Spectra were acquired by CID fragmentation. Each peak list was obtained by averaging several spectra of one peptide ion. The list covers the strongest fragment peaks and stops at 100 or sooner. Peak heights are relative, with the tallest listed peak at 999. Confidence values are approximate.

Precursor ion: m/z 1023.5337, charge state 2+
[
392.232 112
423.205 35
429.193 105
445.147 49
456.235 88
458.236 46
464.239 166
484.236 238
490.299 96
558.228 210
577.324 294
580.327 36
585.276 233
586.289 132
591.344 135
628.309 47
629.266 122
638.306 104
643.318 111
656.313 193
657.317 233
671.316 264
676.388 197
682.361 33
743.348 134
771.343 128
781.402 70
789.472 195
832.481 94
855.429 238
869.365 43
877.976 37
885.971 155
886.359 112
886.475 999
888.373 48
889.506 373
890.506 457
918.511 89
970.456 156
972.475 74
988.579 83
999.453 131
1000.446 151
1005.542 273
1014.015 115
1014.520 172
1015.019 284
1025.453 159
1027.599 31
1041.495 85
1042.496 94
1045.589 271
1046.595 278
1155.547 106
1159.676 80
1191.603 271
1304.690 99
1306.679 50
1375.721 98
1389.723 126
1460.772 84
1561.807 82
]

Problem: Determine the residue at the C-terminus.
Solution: Arginine, R.

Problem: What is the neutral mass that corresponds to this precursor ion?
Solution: That works out to 2045.053 Da: (m/z − 1.00728) × 2.

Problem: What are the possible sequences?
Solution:
- IEGEELALDASELVITSTR 0.99

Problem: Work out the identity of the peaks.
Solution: 577.324 is y5, 1015.019 is parent-H2O^2 iso1, 1005.542 is y9, 1191.603 is y11, 671.316 is b6, 855.429 is b8, 558.228 is b5, 676.388 is y6, 789.472 is y7, 1014.520 is parent-H2O^2, 464.239 is y4, 970.456 is b9, 643.318 is a6, 429.193 is b4, 1304.690 is y12, 1375.721 is y13, 1042.496 is b10 iso1, 918.511 is y8, 1041.495 is b10, 445.147 is int. EGEE